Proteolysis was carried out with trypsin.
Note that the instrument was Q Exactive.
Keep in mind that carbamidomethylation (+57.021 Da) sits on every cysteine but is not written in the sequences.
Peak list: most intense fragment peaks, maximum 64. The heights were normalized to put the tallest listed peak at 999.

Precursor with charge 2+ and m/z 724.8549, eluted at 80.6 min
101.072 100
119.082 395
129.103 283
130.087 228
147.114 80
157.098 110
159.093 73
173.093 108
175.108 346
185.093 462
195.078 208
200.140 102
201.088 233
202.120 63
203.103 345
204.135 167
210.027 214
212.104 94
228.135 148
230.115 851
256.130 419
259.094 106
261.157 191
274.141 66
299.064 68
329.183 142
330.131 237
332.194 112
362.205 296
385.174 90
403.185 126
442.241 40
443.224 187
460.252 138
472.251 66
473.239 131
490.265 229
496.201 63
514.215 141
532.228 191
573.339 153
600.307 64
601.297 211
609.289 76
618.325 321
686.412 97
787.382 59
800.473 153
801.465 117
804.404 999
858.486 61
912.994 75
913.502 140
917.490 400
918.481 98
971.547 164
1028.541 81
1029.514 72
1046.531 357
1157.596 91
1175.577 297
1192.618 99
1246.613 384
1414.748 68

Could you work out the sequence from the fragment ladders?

Since the precursor at m/z 724.8549 has charge 2+, its neutral mass is 1447.695 Da.

The y ladder begins at 19.018 (water plus a proton) and is read from the C-terminus:
y1 147.114: +128.096 = K
y2 204.135: +57.021 = G
y3 261.157: +57.022 = G
y4 362.205: +101.048 = T
y5 490.265: +128.060 = Q
y6 618.325: +128.060 = Q
y7 804.404: +186.079 = W
y8 917.490: +113.086 = L/I
y9 1046.531: +129.041 = E
y10 1175.577: +129.046 = E
y11 1246.613: +71.036 = A
The gap from the last y ion to the whole peptide (MH+) is 202.09, which corresponds to a mass that would fit A + M, or T + T

b ions: N-terminus first, starting mass one proton (1.007):
b2 203.103: +202.096 = a mass that would fit A + M, or T + T
b3 274.141: +71.038 = A
b4 403.185: +129.044 = E
b5 532.228: +129.043 = E

Reading, N- to C-terminus: [202.096]AEELWQQTGGK (unresolved stretches are given as masses). L is written for L/I.

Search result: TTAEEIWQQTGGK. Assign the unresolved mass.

202.096 Da is TT, whose residues add up to 202.095.
Total: 1447.694 Da calculated, 1447.695 Da from the precursor.

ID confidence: very high, 99%
Peaks accounted for: y7+ at 804.404; b2-H2O+ at 185.093; b3-H2O+ at 256.130; y8+ at 917.490; y11+ at 1246.613; y9+ at 1046.531; a2+ at 175.108; b2+ at 203.103; y6+ at 618.325; y10+ at 1175.577; y4+ at 362.205; y1-H2O+ at 129.103; internal AEE at 330.131; internal AE at 201.088; y5+ at 490.265; y1-NH3+ at 130.087; y6-NH3+ at 601.297; y3+ at 261.157; b5+ at 532.228; y2+ at 204.135; b5-H2O+ at 514.215; y5-NH3+ at 473.239; b4+ at 403.185; internal TA at 173.093; internal EE at 259.094; immonium Q at 101.072; b4-H2O+ at 385.174; y1+ at 147.114; immonium W at 159.093; y9-NH3+ at 1029.514; b3+ at 274.141; y5-H2O+ at 472.251; y6-H2O+ at 600.307; y7-NH3+ at 787.382
Another precursor seems to contribute: TQVQATKASVENLNLLQQGK (3+), giving b2+ at 230.115; b3+ at 329.183; y3+ at 332.194; y4+ at 460.252; y5+ at 573.339